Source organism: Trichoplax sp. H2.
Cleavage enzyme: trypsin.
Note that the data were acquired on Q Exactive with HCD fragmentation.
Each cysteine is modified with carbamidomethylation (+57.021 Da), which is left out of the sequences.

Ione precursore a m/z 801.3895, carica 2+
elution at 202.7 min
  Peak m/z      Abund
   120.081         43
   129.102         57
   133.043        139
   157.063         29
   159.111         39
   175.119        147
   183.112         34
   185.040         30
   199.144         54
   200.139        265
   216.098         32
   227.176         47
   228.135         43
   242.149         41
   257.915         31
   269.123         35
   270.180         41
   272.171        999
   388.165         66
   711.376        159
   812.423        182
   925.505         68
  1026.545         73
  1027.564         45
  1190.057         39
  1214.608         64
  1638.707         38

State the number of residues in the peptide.
Number of residues: 14.

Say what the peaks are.
175.119,y1 +R
272.171,y2 +P
711.376,y6
812.423,y7 +T
925.505,y8 +I
1026.545,y9 +T
1214.608,y11 +GM
228.135,b2 +NL
388.165,b3 +C
200.139,a2
133.043,immonium C(cam)

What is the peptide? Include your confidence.
NLCGMTITPINDPR
Estimated probability: 99%
Competing matches: n/a

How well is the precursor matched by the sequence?
The calculated m/z comes out at 801.3924, for an error of -3.6 ppm.

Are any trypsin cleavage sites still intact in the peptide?
None present.